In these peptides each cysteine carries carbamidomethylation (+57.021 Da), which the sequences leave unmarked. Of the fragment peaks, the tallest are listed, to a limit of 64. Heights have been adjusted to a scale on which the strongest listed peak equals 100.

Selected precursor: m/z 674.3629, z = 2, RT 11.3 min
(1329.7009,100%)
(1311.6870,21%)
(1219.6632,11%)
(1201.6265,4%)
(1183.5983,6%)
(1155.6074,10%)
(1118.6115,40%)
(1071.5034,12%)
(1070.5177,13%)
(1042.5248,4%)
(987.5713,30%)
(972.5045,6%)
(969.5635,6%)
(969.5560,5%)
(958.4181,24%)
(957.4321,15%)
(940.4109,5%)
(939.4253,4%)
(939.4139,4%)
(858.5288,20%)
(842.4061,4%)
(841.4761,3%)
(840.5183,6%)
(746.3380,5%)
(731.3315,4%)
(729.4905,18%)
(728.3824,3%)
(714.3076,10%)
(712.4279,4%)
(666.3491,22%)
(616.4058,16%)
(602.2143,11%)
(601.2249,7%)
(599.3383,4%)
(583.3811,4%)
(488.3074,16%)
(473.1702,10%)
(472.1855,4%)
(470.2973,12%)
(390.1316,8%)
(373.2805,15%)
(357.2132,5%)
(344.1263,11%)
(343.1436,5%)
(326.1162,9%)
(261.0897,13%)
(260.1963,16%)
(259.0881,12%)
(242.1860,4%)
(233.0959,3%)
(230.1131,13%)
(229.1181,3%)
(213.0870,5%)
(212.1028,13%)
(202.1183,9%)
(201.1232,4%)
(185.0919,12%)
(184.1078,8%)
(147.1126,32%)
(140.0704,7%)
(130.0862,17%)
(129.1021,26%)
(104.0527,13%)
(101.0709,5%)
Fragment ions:
m/z 147.1126: y1 +K
m/z 260.1963: y2 +L
m/z 373.2805: y3 +L
m/z 488.3074: y4 +D
m/z 616.4058: y5 +K
m/z 729.4905: y6 +L
m/z 858.5288: y7 +E
m/z 987.5713: y8 +E
m/z 1118.6115: y9 +M
m/z 1219.6632: y10 +T
m/z 230.1131: b2 +QT
m/z 129.1021: y1-H2O
m/z 130.0862: y1-NH3
m/z 242.1860: y2-H2O
m/z 470.2973: y4-H2O
m/z 840.5183: y7-H2O
m/z 969.5635: y8-H2O
m/z 212.1028: b2-H2O
m/z 213.0870: b2-NH3
m/z 343.1436: b3-H2O
m/z 344.1263: b3-NH3
m/z 472.1855: b4-H2O
m/z 473.1702: b4-NH3
m/z 601.2249: b5-H2O
m/z 602.2143: b5-NH3
m/z 714.3076: b6-H2O
m/z 842.4061: b7-H2O
m/z 957.4321: b8-H2O
m/z 958.4181: b8-NH3
m/z 1070.5177: b9-H2O
m/z 1071.5034: b9-NH3
m/z 1183.5983: b10-H2O
m/z 101.0709: a1
m/z 202.1183: a2
m/z 201.1232: internal DL-CO
m/z 229.1181: internal DL
m/z 233.0959: internal TM
m/z 261.0897: internal ME
m/z 357.2132: internal LKD
m/z 390.1316: internal MEE
m/z 104.0527: M immonium
Proposed peptides:
1. QTMEELKDLLK (prob. 99%)
Modified residues: none | Precursor error: -0.2 ppm | Share of listed intensity explained: 67%

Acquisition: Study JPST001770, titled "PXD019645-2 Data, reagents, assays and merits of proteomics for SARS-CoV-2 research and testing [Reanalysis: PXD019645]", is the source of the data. For digestion, trypsin was used. MS/MS acquired on Orbitrap Fusion Lumos.